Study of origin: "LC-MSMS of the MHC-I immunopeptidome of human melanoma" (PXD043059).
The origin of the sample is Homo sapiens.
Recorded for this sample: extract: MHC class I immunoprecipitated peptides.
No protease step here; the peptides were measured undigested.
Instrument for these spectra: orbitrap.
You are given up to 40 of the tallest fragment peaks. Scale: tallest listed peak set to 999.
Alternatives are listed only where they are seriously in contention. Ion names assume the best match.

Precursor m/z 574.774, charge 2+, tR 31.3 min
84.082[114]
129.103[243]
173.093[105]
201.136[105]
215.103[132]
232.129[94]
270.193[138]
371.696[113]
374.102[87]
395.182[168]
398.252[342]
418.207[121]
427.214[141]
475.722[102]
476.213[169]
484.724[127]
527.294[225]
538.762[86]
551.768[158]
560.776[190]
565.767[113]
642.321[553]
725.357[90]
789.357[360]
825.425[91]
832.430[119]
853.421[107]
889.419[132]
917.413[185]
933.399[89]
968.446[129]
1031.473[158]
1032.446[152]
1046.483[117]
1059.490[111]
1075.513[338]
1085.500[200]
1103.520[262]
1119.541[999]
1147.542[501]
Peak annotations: 232.129 y2, 270.193 b2, 398.252 b3, 527.294 b4, 642.321 b5, 789.357 b6, 395.182 b6²⁺, 917.413 b7, 215.103 y2-NH3, 725.357 b6-CH4SO, 853.421 b7-CH4SO, 889.419 a7, 565.767 parent-H2O²⁺
Likeliest peptide: RLQEDM[+15.9949]QNV
ID confidence: secure, 99%
Molecular formula: C45H77N15O18S
Explained intensity: 34%
Protein's organism: Homo sapiens
Precursor neutral mass: 1147.533 Da
Order not fixed by the main ion series: R1-L2, N8-V9